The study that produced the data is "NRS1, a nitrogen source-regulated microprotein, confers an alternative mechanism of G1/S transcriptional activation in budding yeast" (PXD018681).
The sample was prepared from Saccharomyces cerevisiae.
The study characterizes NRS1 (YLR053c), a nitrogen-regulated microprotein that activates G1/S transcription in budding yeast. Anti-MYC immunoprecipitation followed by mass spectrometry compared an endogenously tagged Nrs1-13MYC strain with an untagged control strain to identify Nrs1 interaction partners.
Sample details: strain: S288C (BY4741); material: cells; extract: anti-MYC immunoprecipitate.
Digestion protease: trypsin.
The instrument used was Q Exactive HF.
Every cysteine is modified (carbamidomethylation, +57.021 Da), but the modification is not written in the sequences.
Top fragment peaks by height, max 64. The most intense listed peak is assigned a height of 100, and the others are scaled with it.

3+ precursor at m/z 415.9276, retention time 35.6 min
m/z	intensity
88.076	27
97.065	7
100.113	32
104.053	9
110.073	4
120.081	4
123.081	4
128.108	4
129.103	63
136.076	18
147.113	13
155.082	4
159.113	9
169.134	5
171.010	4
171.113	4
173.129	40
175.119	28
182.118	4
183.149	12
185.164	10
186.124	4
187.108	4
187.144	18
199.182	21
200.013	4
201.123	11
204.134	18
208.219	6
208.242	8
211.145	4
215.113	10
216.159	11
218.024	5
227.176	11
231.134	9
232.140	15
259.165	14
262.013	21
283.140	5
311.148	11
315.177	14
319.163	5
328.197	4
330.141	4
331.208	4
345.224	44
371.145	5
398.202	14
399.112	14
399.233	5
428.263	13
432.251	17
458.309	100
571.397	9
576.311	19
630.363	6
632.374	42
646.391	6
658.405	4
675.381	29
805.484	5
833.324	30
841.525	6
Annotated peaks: y4 (458.309); y3 (345.224); b6 (675.381); y1 (175.119); b5 (576.311); Y immonium (136.076); y2 (232.140); y2-NH3 (215.113); y5 (571.397); y8 (841.525); internal KGNV (399.233); y3-NH3 (328.197)
Best match: LYKGNVIILGR
Est. probability: 0.99
Lower-ranked matches: n/a
Elemental formula: C58H100N16O14
Precursor error: +0.4 ppm
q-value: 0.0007
Protein: Argininosuccinate synthase (ARG1, P22768)
Taxon: Saccharomyces cerevisiae
Neutral mass: 1244.761 Da